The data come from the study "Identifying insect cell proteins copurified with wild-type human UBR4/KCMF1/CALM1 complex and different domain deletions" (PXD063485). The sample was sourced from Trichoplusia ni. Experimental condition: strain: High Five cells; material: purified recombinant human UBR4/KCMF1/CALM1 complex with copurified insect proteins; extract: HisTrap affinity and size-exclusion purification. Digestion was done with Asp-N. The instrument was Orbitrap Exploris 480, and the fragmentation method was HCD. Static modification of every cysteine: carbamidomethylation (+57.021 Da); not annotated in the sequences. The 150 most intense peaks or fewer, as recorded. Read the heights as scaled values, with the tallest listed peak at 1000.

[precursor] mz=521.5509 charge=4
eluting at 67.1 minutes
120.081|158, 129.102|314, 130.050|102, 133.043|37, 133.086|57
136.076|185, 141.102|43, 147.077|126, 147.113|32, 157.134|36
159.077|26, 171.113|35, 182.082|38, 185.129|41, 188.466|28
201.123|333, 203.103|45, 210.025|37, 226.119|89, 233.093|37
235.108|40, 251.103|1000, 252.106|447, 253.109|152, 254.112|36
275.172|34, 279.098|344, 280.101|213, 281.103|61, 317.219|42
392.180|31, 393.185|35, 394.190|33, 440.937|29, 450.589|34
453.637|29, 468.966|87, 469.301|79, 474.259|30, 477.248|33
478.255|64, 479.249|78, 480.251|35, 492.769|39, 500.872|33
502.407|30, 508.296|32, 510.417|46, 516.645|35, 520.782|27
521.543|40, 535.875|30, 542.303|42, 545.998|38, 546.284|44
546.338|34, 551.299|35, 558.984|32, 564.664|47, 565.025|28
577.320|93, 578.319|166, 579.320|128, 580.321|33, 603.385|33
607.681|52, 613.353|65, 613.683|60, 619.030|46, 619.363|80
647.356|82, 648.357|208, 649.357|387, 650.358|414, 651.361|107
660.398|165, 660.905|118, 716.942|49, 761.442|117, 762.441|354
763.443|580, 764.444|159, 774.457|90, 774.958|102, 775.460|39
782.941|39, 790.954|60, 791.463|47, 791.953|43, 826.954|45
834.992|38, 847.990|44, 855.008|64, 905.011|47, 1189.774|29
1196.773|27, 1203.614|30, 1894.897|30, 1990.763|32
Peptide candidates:
1. DIARAQIKRLPGIDFNKQ | 90%
Formula: C92H155N29O26
Theoretical neutral mass: 2082.1698 Da
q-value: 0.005
Source protein: Mediator of RNA polymerase II transcription subunit 9 (LOC113504529, A0A7E5WPH9)
Location: 66-83
Organism: Trichoplusia ni
Observed mass: 2082.174 Da
Order taken from the database: D1-I2, A3-G12
Explained peaks: 120.081 imm(F), 130.050 y1-NH3, 147.077 y1, 201.123 a2, 275.172 y2, 516.645 b14+++, 619.030 y16+++, 619.363 y16+++ iso1, 660.398 b12++, 660.905 b12++ iso1, 716.942 b13++, 774.457 b14++, 774.958 b14++ iso1, 775.460 b14++ iso2, 847.990 b15++, 905.011 b16++